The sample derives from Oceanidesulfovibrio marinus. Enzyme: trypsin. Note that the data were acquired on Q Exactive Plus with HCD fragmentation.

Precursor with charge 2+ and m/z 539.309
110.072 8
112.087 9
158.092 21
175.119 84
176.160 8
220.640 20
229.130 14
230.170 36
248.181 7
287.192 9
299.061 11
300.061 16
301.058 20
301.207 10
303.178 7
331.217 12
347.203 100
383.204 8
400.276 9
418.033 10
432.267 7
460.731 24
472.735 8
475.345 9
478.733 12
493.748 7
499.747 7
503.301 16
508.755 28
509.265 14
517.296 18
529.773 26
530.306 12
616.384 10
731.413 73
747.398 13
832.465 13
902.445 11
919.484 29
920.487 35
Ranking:
#1 (+229.16)-TTALDTAR, confident, 99%
Modified residues: a TMT 6/10/11-plex tag on the N-terminus | Formula: C42[13C]4H81N12[15N]O16 | Calculated mass: 1076.6029 Da | Matched intensity: 53% | Bond coverage: 7 of 7 | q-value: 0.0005 | Residues whose order the peaks leave open: none
Interpreted peaks: immonium R-NH3 = 112.087, y1-NH3 = 158.092, y1 = 175.119, y2-NH3 = 229.130, intact tag = 230.170, b1 = 331.217, y3 = 347.203, b2 = 432.267, b3 = 503.301, precursor-H2O^2 = 530.306, b4 = 616.384, b5 = 731.413, y7 = 747.398, b6 = 832.465